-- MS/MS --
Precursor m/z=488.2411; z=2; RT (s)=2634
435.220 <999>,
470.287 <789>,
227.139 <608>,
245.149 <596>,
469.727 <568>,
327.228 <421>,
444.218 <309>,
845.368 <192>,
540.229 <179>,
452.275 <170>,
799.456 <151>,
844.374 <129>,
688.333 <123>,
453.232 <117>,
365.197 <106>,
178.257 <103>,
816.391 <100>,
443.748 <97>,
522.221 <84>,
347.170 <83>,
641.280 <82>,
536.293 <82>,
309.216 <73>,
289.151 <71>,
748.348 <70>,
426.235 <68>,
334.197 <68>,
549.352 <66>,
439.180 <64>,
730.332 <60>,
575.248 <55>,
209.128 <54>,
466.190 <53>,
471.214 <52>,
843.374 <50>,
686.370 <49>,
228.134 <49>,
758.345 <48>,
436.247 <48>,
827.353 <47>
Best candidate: NLTTDNANI
Reliability: 90%
Modified residues: none | Calculated mass: 974.4669 Da | Precursor error: +0.8 ppm | Matched intensity: 6% | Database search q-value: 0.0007 | Source protein: Keratin, type I cytoskeletal 10 (KRT10, P13645) | Protein positions: 212-220 | Organism: Homo sapiens | Neutral mass: 974.468 Da
Peaks accounted for:
ion	m/z
b(2)	228.134
b(6)-H2O	641.280
b(7)	730.332
y(7)	748.348
b(8)-NH3	827.353
b(8)	844.374

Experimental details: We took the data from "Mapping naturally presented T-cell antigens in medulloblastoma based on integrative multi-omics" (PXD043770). Species: Homo sapiens. Immunopeptidomics atlas of medulloblastoma: HLA class I and class II peptides were immunoprecipitated from tumors of patients and sequenced by LC-MS/MS to find tumor-associated antigens, compared against a benign immunopeptidome database and integrated with transcriptomic and epigenetic data. Each tumor gives HLA class I and, for some, class II eluates, often with repeated injections. The sample: material: brain tumor tissue; clinical group: medulloblastoma; extract: HLA class I immunoprecipitation (W6/32). Take into account that no protease digestion was applied to these peptides. Instrument: Orbitrap Fusion Lumos, CID.